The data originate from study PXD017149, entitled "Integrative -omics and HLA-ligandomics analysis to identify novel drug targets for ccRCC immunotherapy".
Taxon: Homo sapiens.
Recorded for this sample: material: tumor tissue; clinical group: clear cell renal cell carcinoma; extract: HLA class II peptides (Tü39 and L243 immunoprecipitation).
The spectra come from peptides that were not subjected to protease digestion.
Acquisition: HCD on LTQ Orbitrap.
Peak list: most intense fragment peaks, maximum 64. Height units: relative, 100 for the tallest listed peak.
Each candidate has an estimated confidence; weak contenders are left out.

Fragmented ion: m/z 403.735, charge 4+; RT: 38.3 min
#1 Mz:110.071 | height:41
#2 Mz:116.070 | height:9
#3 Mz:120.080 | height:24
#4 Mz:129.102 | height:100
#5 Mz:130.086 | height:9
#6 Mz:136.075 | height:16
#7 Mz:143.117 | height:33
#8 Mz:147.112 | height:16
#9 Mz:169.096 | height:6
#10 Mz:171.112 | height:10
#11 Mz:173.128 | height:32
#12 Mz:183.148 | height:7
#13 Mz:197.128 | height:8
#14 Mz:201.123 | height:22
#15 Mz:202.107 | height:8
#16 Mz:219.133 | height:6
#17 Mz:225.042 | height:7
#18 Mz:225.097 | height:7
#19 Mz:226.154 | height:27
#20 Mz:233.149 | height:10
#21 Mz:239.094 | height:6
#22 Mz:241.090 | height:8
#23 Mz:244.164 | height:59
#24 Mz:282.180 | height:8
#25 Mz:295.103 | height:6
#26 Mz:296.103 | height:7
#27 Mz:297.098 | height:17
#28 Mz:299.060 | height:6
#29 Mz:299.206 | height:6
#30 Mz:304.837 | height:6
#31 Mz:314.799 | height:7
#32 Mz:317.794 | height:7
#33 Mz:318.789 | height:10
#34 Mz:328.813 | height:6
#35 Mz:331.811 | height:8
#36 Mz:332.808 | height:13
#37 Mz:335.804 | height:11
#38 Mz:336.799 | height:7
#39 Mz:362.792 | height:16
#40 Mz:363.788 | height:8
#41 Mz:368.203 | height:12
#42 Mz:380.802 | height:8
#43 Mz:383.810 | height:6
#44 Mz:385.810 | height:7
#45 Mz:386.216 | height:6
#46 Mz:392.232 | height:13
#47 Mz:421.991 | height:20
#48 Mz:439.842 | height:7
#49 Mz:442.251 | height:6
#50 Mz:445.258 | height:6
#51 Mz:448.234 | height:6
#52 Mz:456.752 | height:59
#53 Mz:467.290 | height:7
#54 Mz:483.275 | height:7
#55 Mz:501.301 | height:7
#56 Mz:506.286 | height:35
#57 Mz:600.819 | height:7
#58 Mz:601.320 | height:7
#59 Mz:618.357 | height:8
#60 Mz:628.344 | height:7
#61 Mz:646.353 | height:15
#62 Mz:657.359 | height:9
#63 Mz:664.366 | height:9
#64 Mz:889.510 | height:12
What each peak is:
129.102 → y1-H2O
244.164 → y2
110.071 → imm. H
226.154 → y2-H2O
147.112 → y1
136.075 → imm. Y
646.353 → y6-H2O
889.510 → y8
130.086 → y1-NH3
657.359 → y12++
664.366 → y6
282.180 → b3-NH3
601.320 → y11++ iso1
628.344 → b12++
501.301 → y5
600.819 → y11++
169.096 → b2-NH3
299.206 → b3
445.258 → y8++
Top hit: KGILSSHPKYGSIPK [0.99]
Modified residues: none
Formula: C74H122N20O20
Matched intensity: 41%
Backbone bonds with an ion: 8 of 14
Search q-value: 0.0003
Taxon: Homo sapiens
Measured neutral mass: 1610.911 Da
Stretches of unproven order: K1-I3, S5-H7, P8-K9, G11-S12